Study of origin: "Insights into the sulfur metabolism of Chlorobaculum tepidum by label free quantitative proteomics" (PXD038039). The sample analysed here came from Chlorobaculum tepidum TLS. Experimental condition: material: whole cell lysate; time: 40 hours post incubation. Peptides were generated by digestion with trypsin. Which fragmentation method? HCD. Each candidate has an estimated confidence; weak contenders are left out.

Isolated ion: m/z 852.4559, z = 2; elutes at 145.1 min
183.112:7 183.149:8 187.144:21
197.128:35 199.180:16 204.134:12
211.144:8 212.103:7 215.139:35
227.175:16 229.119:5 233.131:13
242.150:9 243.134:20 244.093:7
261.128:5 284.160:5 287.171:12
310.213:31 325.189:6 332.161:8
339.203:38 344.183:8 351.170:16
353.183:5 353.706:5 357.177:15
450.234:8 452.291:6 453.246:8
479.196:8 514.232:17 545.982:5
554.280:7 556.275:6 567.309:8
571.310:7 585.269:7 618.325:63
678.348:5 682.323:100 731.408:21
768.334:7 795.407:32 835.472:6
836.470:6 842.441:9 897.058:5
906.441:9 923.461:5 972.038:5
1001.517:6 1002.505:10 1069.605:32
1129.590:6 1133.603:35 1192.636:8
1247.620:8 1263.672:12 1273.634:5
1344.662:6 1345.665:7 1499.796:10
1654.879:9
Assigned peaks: 204.134 y2 +GK, 351.170 y3 +M(ox), 514.232 y4 +Y, 585.269 y5 +A, 682.323 y6 +P, 795.407 y7 +L, 923.461 y8 +Q, 1133.603 y10 +PL, 567.309 y10++, 215.139 b2 +LT, 571.310 b5 +LEN, 287.171 y3-CH4SO, 450.234 y4-CH4SO, 618.325 y6-CH4SO, 731.408 y7-CH4SO, 906.441 y8-NH3, 1069.605 y10-CH4SO, 197.128 b2-H2O, 310.213 b3-H2O, 554.280 b5-NH3, 187.144 a2, 183.149 PL-CO internal, 211.144 PL internal, 212.103 NP internal, 242.150 LQ internal, 243.134 LE internal, 244.093 EN internal, 325.189 NPL internal, 332.161 PAY internal, 339.203 PLQ internal, 344.183 TLE internal, 357.177 LEN internal, 453.246 NPLQ internal, 479.196 PAYM(ox) internal
Peptide candidates: {"LTLENPLQLPAYM(ox)GK": "99%"}
Calculated mass: 1702.8964 Da
Error: +0.5 ppm
Backbone bonds with an ion: 9 of 14
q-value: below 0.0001
Taxon: Chlorobaculum tepidum
Residues the ladder does not order: L1-T2, L3-N5, P6-L7, G14-K15